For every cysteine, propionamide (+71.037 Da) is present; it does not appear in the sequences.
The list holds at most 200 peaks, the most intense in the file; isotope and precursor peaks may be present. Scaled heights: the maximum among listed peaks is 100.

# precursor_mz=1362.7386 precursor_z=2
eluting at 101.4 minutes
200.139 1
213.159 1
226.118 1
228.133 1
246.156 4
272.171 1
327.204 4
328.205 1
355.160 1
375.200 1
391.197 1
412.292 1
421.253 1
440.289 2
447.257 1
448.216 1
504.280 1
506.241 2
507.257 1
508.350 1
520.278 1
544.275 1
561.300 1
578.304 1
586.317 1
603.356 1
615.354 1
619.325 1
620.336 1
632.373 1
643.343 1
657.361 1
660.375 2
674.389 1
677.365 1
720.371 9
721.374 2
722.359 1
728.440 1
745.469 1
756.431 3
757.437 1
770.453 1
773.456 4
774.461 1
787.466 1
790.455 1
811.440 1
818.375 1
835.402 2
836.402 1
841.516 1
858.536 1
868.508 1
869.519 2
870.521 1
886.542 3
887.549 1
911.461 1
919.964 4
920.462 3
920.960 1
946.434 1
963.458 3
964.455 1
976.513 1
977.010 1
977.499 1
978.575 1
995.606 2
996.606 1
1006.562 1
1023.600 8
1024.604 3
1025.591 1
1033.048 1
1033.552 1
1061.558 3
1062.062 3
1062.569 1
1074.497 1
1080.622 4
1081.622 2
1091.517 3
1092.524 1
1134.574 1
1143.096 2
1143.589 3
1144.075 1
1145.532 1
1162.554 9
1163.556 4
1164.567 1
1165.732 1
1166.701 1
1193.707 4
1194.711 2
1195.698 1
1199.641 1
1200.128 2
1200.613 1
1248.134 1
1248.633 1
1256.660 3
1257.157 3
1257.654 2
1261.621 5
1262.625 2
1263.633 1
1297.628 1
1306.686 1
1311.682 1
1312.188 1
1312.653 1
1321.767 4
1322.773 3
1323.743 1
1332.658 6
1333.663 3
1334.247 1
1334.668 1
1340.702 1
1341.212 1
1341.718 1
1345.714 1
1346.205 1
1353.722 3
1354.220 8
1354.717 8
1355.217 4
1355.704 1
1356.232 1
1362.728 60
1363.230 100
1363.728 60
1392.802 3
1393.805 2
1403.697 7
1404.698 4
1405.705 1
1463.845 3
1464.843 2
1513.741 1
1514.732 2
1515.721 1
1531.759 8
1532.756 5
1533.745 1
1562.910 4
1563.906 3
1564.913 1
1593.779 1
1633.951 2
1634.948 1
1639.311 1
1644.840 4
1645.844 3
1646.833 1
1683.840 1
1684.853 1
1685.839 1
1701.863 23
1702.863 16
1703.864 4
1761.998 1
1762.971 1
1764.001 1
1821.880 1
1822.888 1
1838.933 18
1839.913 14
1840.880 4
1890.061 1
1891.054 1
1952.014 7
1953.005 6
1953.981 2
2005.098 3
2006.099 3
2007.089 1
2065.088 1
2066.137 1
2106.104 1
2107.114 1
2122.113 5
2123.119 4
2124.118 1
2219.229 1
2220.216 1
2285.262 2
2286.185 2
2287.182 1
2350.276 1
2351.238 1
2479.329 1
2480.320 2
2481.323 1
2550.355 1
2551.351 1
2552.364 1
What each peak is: NL-CO internal (200.139) | b2 (213.159) | NL internal (228.133) | y2 (246.156) | b3 (327.204) | b3 isotope (328.205) | y3 (375.200) | NLY internal (391.197) | a4 (412.292) | GLLH internal (421.253) | b4 (440.289) | y4 (506.241) | b5 (603.356) | y5 (619.325) | b6-NH3 (643.343) | b6 (660.375) | y6 (720.371) | y6 isotope (721.374) | b7-NH3 (756.431) | b7-NH3 isotope (757.437) | b7 (773.456) | b7 isotope (774.461) | y7-NH3 (818.375) | y7 (835.402) | y7 isotope (836.402) | b8-NH3 (869.519) | b8-NH3 isotope (870.521) | b8 (886.542) | b8 isotope (887.549) | y17-NH3++ (911.461) | y17++ (919.964) | y17++ isotope (920.462) | y17++ 2nd isotope (920.960) | y8-NH3 (946.434) | y8 (963.458) | y8 isotope (964.455) | y18++ (976.513) | y18++ isotope (977.010) | a9 (995.606) | a9 isotope (996.606) | b9 (1023.600) | b9 isotope (1024.604) | y19++ (1033.048) | y19++ isotope (1033.552) | y20++ (1061.558) | y20++ isotope (1062.062) | y20++ 2nd isotope (1062.569) | y9-NH3 (1074.497) | b10 (1080.622) | b10 isotope (1081.622) | y9 (1091.517) | y9 isotope (1092.524) | y21-NH3++ (1134.574) | y21++ (1143.096) | y21++ isotope (1143.589) | y10-NH3 (1145.532) | y10 (1162.554) | y10 isotope (1163.556) | y10 2nd isotope (1164.567) | b11 (1193.707) | b11 isotope (1194.711) | y22++ (1199.641) | y23-NH3++ (1248.134) | y23-NH3++ isotope (1248.633) | y23++ (1256.660) | y23++ isotope (1257.157) | y23++ 2nd isotope (1257.654) | y11 (1261.621) | y11 isotope (1262.625) | y11 2nd isotope (1263.633) | b12 (1321.767) | b12 isotope (1322.773) | y12 (1332.658) | y12 isotope (1333.663) | y12 2nd isotope (1334.668) | prec-H2O++ (1353.722) | prec-NH3++ (1354.220) | prec-NH3++ isotope (1354.717) | prec-NH3++ 2nd isotope (1355.217) | prec++ (1362.728) | prec++ isotope (1363.230) | prec++ 2nd isotope (1363.728) | b13 (1392.802) | b13 isotope (1393.805) | y13 (1403.697) | y13 isotope (1404.698) | y13 2nd isotope (1405.705) | b14 (1463.845) | b14 isotope (1464.843) | y14-H2O (1513.741) | y14-NH3 (1514.732) | y14 (1531.759) | y14 isotope (1532.756) | b15 (1562.910) | b15 isotope (1563.906) | b15 2nd isotope (1564.913) | b16 (1633.951) | b16 isotope (1634.948) | y15 (1644.840) | y15 isotope (1645.844) | y15 2nd isotope (1646.833) | y16-H2O (1683.840) | y16-NH3 (1684.853) | y16 (1701.863) | y16 isotope (1702.863) | y16 2nd isotope (1703.864) | b17 (1761.998) | y17-NH3 (1821.880) | y17-NH3 isotope (1822.888) | y17 (1838.933) | b18 (1890.061) | b18 isotope (1891.054) | y18 (1952.014) | y18 isotope (1953.005) | b19 (2005.098) | b19 isotope (2006.099) | b19 2nd isotope (2007.089) | y19 (2065.088) | y20 (2122.113) | y20 isotope (2123.119) | y20 2nd isotope (2124.118) | b21 (2219.229) | b21 isotope (2220.216) | b22 (2350.276) | b23 (2479.329) | b23 isotope (2480.320) | b23 2nd isotope (2481.323) | b24 (2550.355) | b24 isotope (2551.351) | b24 2nd isotope (2552.364)
Suggested sequence: LVNLYGLLHGLQAAVAQQDTLMEAR
Reliability: 99%
Mods: none | Error: +7.3 ppm | Intensity explained: 89% | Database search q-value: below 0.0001 | Protein: Rho guanine nucleotide exchange factor 2 (ARHGEF2, Q92974) | Location: 742-766 | Residues the ladder does not order: L1-V2

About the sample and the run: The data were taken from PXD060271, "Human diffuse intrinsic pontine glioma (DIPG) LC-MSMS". The biological source of the sample is Homo sapiens. The proteins had been digested by trypsin. Setup: Q Exactive HF, HCD.